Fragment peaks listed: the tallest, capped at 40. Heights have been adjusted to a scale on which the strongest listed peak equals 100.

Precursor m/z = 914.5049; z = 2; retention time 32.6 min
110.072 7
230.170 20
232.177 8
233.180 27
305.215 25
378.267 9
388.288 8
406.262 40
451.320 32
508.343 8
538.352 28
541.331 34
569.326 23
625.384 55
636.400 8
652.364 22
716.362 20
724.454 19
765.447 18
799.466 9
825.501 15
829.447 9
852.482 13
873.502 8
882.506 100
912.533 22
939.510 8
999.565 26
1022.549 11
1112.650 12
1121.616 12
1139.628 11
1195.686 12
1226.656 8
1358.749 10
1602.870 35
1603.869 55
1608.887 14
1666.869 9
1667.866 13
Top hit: [TMTpro]-TYM[Oxidation]LSSTVSSK[TMTpro] (high, 99%)
Molecular formula: C67[13C]14H136N14[15N]4O26S
Precursor mass error: +0.4 ppm
Matched intensity: 69%
Bonds covered: 10 of 10
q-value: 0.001
Protein: Phosphopentomutase (PGM2, Q96G03)
Residues: 372-382
Measured neutral mass: 1826.995 Da
Peptide ends: one end was not made by the enzyme
Stretches of unproven order: none
Interpreted peaks:
- 305.215: intact tag
- 378.267: a1
- 406.262: b1
- 451.320: y1
- 538.352: y2
- 541.331: a2
- 569.326: b2
- 625.384: y3
- 652.364: b3-CH4SO
- 716.362: b3
- 724.454: y4
- 765.447: b4-CH4SO
- 825.501: y5
- 829.447: b4
- 852.482: b5-CH4SO
- 882.506: prec-CH4SO++
- 912.533: y6
- 939.510: b6-CH4SO
- 999.565: y7
- 1112.650: y8
- 1139.628: b8-CH4SO
- 1195.686: y9-CH4SO
- 1226.656: b9-CH4SO
- 1358.749: y10-CH4SO

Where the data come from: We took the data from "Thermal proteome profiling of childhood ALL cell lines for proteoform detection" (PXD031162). In terms of species, the sample is from Homo sapiens. Conditions of this sample: material: cells; health: childhood B cell precursor acute lymphoblastic leukemia; extract: soluble protein after heat treatment; fraction: 56. Cleaved with trypsin. How were the spectra acquired? On Q Exactive HF, using HCD.